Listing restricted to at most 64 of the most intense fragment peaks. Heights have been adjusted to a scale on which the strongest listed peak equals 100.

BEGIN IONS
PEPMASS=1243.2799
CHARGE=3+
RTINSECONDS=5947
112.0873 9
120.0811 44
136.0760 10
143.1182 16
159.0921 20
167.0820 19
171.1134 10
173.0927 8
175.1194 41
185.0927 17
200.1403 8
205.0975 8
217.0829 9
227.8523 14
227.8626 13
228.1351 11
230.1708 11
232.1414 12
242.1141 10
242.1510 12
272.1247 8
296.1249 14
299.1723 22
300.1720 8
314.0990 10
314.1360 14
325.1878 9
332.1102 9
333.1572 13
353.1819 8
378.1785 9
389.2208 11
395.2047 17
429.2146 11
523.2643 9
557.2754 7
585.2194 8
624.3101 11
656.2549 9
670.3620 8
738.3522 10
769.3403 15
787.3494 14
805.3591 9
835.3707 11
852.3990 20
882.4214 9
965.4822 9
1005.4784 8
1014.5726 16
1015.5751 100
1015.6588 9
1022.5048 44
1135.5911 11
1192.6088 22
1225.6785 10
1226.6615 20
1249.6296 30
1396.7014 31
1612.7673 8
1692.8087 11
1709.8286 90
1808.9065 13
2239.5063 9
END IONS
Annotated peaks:
175.1194: y1 +R
232.1414: y2 +G
395.2047: y3 +Y
523.2643: y4 +Q
624.3101: y5 +T
738.3522: y6 +N
852.3990: y7 +N
965.4822: y8 +L
1022.5048: y9 +G
1135.5911: y10 +L
1192.6088: y11 +G
1249.6296: y12 +G
1396.7014: y13 +F
1612.7673: y15 +SE
1709.8286: y16 +P
1808.9065: y17 +V
805.3591: b8
378.1785: y3-NH3
835.3707: y7-NH3
1005.4784: y9-NH3
1692.8087: y16-NH3
787.3494: b8-H2O
143.1182: internal LG-CO
167.0820: internal PS-H2O
171.1134: internal LG
173.0927: internal TA
185.0927: internal PS
200.1403: internal QV-CO
205.0975: internal FG
217.0829: internal DT
228.1351: internal QV
242.1510: internal IQ
296.1249: internal PSE-H2O
299.1723: internal GIQ
300.1720: internal LW
314.0990: internal DDT-H2O
314.1360: internal PSE
325.1878: internal QVP
332.1102: internal DDT
333.1572: internal GAFG
389.2208: internal LGAF
429.2146: internal LWE
112.0873: imm(R-NH3)
120.0811: imm(F)
136.0760: imm(Y)
159.0921: imm(W)
Proposed peptide: IDDTTSTALWELGAFGIQVPSEFGGLGLNNTQYGR (almost certain)
Molecular formula: C166H251N43O55
Backbone bonds with an ion: 17 of 34
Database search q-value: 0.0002

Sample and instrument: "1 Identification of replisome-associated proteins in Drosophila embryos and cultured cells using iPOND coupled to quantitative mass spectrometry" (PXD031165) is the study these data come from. Sample organism: Drosophila melanogaster. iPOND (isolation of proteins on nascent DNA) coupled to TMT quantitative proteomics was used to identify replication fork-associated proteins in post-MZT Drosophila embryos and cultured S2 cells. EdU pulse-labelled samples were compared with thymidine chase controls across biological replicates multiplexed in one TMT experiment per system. Experimental condition: extract: iPOND streptavidin pull-down of EdU-labelled nascent chromatin; multiplexed conditions: EdU pulse and thymidine chase replicates. Digestion protease: trypsin. Precursor fragmentation: HCD.